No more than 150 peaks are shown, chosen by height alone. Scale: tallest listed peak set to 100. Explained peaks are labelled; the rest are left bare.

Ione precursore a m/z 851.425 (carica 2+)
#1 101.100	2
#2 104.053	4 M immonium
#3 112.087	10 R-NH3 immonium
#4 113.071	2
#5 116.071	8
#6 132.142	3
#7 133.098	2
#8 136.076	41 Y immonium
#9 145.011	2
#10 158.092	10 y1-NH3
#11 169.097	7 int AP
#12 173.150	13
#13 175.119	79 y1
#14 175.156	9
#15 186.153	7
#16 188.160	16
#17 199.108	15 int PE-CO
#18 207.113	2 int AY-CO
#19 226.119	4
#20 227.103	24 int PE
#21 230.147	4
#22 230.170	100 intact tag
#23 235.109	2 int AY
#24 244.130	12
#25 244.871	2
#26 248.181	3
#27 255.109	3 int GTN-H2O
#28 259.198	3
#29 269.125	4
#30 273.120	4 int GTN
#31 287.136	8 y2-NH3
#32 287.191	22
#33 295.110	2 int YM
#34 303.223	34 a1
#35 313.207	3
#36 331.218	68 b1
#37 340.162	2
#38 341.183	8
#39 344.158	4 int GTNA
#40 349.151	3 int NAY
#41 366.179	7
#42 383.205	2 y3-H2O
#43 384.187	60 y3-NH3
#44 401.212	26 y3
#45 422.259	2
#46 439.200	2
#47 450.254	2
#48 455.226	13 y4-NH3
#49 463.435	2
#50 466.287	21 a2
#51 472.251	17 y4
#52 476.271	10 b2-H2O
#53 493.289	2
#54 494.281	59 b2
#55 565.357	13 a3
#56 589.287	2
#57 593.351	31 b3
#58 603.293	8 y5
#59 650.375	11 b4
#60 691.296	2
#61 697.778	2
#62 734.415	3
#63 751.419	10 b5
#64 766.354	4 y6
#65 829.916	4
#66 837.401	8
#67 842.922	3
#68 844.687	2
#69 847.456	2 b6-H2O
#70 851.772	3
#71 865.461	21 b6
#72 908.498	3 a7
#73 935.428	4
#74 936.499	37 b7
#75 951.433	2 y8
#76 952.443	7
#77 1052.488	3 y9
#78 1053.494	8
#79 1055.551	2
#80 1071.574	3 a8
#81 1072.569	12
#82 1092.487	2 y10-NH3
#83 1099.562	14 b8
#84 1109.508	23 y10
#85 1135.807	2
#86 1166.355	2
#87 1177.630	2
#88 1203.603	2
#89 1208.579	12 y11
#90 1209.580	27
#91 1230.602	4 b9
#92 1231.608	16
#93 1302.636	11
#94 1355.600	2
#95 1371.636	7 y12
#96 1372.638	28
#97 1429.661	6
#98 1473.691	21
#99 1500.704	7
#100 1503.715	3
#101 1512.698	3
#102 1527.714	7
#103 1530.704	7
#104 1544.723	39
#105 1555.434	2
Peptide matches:
  [TMT6plex]-TYVGTNAYMAPER, 0.99
Modifications: a TMT 6/10/11-plex tag on the N-terminus; Theoretical neutral mass: 1700.8395 Da; Explained intensity: 68%; Taxon: Homo sapiens; Residues the ladder does not order: P11-E12

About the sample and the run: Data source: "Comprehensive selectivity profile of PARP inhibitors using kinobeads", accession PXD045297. The sample was sourced from Homo sapiens. Sample details: material: lysate mix of HEK293, K-562, HepG2 cells and placenta; method: kinobeads pull-down, TMT labelled. Digested with trypsin.